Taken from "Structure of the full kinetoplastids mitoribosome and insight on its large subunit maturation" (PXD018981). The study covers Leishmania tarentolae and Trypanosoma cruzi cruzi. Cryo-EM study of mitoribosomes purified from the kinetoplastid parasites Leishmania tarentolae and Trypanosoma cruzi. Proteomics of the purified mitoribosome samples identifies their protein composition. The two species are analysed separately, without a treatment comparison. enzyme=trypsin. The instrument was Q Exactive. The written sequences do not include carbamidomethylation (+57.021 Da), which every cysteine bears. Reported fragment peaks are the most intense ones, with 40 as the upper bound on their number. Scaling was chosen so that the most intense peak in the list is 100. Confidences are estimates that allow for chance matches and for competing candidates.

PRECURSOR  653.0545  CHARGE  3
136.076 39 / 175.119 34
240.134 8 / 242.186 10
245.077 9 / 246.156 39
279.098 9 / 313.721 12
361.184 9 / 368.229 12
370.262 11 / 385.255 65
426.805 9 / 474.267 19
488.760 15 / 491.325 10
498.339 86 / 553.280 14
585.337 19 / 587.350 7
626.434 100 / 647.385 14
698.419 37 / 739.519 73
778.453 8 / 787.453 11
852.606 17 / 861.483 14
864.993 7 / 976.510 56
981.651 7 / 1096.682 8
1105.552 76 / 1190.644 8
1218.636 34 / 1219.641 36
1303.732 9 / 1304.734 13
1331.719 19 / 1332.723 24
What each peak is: 175.119 [y1 +R], 385.255 [y3 +PL], 498.339 [y4 +L], 626.434 [y5 +K], 313.721 [y5^2], 739.519 [y6 +L], 370.262 [y6^2], 852.606 [y7 +L], 426.805 [y7^2], 981.651 [y8 +E], 491.325 [y8^2], 1096.682 [y9 +D], 585.337 [b5], 698.419 [b6 +I], 861.483 [b7 +Y], 976.510 [b8 +D], 488.760 [b8^2], 1105.552 [b9 +E], 553.280 [b9^2], 1218.636 [b10 +L], 1331.719 [b11 +L], 368.229 [y3-NH3], 1190.644 [a10], 1303.732 [a11], 647.385 [prec-NH3^3], 242.186 [internal LK], 245.077 [internal DE], 279.098 [internal YD], 136.076 [imm Y], 1219.641 [b10 13C], 1304.734 [a11 13C], 1332.723 [b11 13C]
Proposed peptides: {"VLRSEIYDELLKLPLR": 0.99}
Precursor mass error: +0.4 ppm | Matched intensity: 89% | Backbone bonds with an ion: 10 of 15 | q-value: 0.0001 | Measured neutral mass: 1956.142 Da